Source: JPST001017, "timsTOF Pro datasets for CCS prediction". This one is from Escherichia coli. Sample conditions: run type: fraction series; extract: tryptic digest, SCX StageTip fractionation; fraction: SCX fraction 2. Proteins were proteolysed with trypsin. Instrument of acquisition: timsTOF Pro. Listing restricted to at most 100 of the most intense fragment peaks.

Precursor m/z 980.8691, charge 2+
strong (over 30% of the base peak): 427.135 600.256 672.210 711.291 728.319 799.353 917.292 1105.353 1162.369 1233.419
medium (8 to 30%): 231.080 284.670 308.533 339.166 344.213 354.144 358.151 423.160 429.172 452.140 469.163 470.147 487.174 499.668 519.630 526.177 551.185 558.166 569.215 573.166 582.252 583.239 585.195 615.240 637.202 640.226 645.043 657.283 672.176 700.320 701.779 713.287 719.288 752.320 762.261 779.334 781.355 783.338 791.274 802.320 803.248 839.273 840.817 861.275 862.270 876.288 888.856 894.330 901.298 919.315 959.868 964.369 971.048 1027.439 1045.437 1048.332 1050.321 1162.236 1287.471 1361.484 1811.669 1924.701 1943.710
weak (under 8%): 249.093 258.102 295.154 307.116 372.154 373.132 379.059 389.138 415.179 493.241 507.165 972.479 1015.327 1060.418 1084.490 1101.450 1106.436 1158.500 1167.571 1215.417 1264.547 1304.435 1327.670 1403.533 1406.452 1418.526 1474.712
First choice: NDAADLGAAGGMGGMGGMGGM[Oxidation]M[Oxidation]
Est. probability: 0.50
Alternatives: NDAADLGAAGGMGGMGGM[Oxidation]GGM[Oxidation]M (prob. 0.30); NDAADLGAAGGM[Oxidation]GGM[Oxidation]GGMGGMM (prob. 0.15)
Protein: Chaperonin GroEL (groEL, P0A6F7); Taxon: Escherichia coli
Labelled peaks for the leading candidate: 427.135: y4, 558.166: y5, 672.210: y7, 803.248: y8, 917.292: y10, 1048.332: y11, 1105.353: y12, 1162.369: y13, 1233.419: y14, 1304.435: y15, 1361.484: y16, 372.154: b4, 487.174: b5, 600.256: b6, 657.283: b7, 728.319: b8, 799.353: b9, 1101.450: b13, 1158.500: b14, 1403.533: b17, 354.144: b4-18, 469.163: b5-18, 470.147: b5-17, 582.252: b6-18, 583.239: b6-17, 711.291: b8-17, 781.355: b9-18, 700.320: a8, 373.132: internal-DAAD